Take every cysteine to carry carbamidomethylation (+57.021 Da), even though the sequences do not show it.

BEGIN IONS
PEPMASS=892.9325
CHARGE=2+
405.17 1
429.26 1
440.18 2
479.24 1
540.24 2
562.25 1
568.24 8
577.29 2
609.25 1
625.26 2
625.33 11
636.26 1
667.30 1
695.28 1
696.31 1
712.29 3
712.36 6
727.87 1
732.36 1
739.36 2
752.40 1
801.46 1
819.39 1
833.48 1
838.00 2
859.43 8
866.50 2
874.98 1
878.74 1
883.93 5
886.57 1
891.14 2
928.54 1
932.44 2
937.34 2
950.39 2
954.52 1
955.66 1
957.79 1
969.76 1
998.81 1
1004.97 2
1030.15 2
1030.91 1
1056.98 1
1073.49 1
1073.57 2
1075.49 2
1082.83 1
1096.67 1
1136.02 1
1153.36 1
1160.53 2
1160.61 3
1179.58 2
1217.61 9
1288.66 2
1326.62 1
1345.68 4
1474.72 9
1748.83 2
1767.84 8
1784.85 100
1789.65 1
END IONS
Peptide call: FYEGAGSK[hydroxyisobutyryl]FSPFSFK 0.90
Calculated mass: 1783.8457 Da
Bond coverage: 10 of 14
Source protein: V-type proton ATPase 116 kDa subunit a 4 (Atp6v0a4, Q920R6)
Residues: 810-824
Taxon: Mus musculus
Order not fixed by the main ion series: P11-K15
Identified fragments: {"b3+": 440.18, "a5+": 540.24, "b5+": 568.24, "b6+": 625.26, "y5+": 625.33, "b7+": 712.29, "y6+": 712.36, "y14++": 819.39, "y7+": 859.43, "precursor-H2O++": 883.93, "b9+": 1073.49, "y8+": 1073.57, "b10+": 1160.53, "y9+": 1160.61, "y10+": 1217.61, "y11+": 1288.66, "y12+": 1345.68, "y13+": 1474.72, "precursor+": 1784.85}

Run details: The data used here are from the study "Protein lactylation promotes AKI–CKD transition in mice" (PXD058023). The sample was prepared from Mus musculus. Recorded for this sample: material: kidney. Digested with trypsin. Measurements were performed with timsTOF Pro as the instrument. Fragment m/z values are singly charged equivalents where a charge could be assigned, and as recorded otherwise.